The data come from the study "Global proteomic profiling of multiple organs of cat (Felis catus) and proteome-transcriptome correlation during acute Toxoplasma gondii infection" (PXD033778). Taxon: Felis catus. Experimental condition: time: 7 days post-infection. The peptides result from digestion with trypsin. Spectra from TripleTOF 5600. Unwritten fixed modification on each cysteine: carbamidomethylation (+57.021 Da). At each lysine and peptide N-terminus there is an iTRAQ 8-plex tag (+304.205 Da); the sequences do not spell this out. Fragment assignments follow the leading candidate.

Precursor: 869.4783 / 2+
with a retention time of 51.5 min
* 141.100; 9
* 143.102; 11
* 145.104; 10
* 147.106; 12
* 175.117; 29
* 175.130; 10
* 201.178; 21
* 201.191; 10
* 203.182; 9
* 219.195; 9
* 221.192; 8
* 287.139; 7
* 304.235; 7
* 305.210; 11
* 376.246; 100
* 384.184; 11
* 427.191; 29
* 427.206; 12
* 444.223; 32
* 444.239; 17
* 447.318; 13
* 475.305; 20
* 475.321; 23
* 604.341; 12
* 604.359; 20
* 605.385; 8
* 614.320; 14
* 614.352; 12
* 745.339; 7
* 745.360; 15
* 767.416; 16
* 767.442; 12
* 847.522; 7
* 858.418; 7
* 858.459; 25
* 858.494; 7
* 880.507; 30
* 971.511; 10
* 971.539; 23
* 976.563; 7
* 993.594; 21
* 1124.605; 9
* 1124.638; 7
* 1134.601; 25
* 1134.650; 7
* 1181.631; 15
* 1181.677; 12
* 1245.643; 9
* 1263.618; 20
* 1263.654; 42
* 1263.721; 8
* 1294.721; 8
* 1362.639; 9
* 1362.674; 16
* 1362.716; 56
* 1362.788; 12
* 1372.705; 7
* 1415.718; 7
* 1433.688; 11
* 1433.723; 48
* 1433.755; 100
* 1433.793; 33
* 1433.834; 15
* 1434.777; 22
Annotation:
| m/z | ion |
|---|---|
| 175.117 | y1 +R |
| 444.223 | y4 +PGD |
| 614.320 | y6 +GI |
| 745.360 | y7 +M |
| 858.459 | y8 +L |
| 971.539 | y9 +L |
| 1134.601 | y10 +Y |
| 1263.654 | y11 +E |
| 1362.716 | y12 +V |
| 376.246 | b1 +A |
| 475.321 | b2 +V |
| 604.359 | b3 +E |
| 767.416 | b4 +Y |
| 880.507 | b5 +L |
| 993.594 | b6 +L |
| 1124.638 | b7 +M |
| 1181.677 | b8 +G |
| 1294.721 | b9 +I |
| 427.191 | y4-NH3 |
| 1245.643 | y11-H2O |
| 447.318 | a2 |
Peptide: AVEYLLMGIPGDR (99%)
Mods: only the fixed ones
Chemical formula: C71[13C]7H128N19[15N]O22S
Calculated mass: 1736.9438 Da
Precursor mass error: -1.0 ppm
Explained intensity: 47%
Bonds covered: 10 of 12
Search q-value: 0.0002
Source protein: UV excision repair protein RAD23 (RAD23B, A0ABI7WU66)
Precursor neutral mass: 1736.942 Da
Order taken from the database: P10-D12